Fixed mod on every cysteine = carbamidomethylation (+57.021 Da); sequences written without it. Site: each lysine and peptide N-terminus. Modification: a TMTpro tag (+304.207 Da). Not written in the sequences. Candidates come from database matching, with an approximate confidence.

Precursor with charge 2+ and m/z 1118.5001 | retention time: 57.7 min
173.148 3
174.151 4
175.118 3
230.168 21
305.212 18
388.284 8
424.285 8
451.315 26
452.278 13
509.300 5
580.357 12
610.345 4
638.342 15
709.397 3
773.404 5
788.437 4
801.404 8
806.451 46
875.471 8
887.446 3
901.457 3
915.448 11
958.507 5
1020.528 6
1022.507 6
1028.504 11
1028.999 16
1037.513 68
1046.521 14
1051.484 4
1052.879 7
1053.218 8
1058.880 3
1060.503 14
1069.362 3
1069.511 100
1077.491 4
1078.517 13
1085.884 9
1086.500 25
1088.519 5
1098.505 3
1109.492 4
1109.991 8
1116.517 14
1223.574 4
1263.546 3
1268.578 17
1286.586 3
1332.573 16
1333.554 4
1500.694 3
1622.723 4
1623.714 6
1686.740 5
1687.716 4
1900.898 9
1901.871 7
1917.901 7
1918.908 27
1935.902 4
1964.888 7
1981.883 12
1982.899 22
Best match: FGEYNSNM[+15.9949]S[+79.9663]PEEK
Chance of being right: 0.99
Modifications: oxidation on M8 and phosphorylation on S9
Molecular formula: C81[13C]14H145N18[15N]4O35PS
Calculated monoisotopic mass: 2235.0052 Da
Mass error: -8.7 ppm
Matched intensity: 52%
Backbone bonds with an ion: 11 of 12
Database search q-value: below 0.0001
Protein match: Nucleolar protein 14 (NOP14, P78316)
Residues: 88-100
Taxon: Homo sapiens
Order not fixed by the main ion series: S6-N7
Matched peaks:
1069.51  precursor-H3PO4++
806.45  y4+
451.32  y1+
1086.50  precursor-CH4SO++
305.21  cleaved tag
1332.57  b9-H3PO4+
638.34  b3+
1116.52  b7+
452.28  b1+
580.36  y2+
915.45  b5+
424.29  a1+
801.40  b4+
875.47  y5-H3PO4+
1109.99  precursor-NH3++
1022.51  y6-H3PO4+
509.30  b2+
773.40  a4+
1088.52  a7+
1686.74  y12-H3PO4+
1687.72  b12-H3PO4+
1223.57  y8-H3PO4+
1109.49  precursor-H2O++
610.35  a3+
788.44  y4-H2O+
1098.51  b7-H2O+
1263.55  b8+
709.40  y3+
1500.69  y10-H3PO4+
887.45  a5+

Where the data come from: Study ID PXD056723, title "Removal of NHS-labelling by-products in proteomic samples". Species listed for the study: Homo sapiens and Bos taurus. Experimental condition: strain: Expi293; material: cell line tryptic peptides; treatment: pooled quench conditions; extract: phosphopeptide enriched (Zr IMAC); pooled channels: Tris, hydroxylamine, methylamine quench. Cleavage enzyme: trypsin. These are HCD spectra acquired on Orbitrap Ascend.